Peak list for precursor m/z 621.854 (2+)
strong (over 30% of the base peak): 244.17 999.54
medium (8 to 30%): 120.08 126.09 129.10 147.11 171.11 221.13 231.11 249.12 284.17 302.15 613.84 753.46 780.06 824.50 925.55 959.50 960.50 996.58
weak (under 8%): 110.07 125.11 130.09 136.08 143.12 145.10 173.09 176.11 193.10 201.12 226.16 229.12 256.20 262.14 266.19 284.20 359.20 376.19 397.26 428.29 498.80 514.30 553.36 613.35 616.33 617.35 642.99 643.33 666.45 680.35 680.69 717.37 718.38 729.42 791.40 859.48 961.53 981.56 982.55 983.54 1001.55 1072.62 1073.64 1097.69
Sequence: (+42.01)-KLTELGTVDPK
Probability: 0.99
Other contenders: none close
Modifications: acetylation on the N-terminus | Intensity explained: 41% | Protein's organism: Homo sapiens | Residues whose order the peaks leave open: T3-E4, G6-V8
Fragment ions: y1-H2O at 129.10, y1-NH3 at 130.09, a1 at 143.12, y1 at 147.11, b1 at 171.11, y2-H2O at 226.16, y2 at 244.17, a2 at 256.20, b2-H2O at 266.19, b2 at 284.20, y3 at 359.20, b4 at 514.30, y6 at 616.33, y7 at 729.42, y9 at 959.50, b9 at 999.54

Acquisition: The specimen is from Homo sapiens. The enzyme used for digestion was trypsin. Fragment ions were generated by HCD.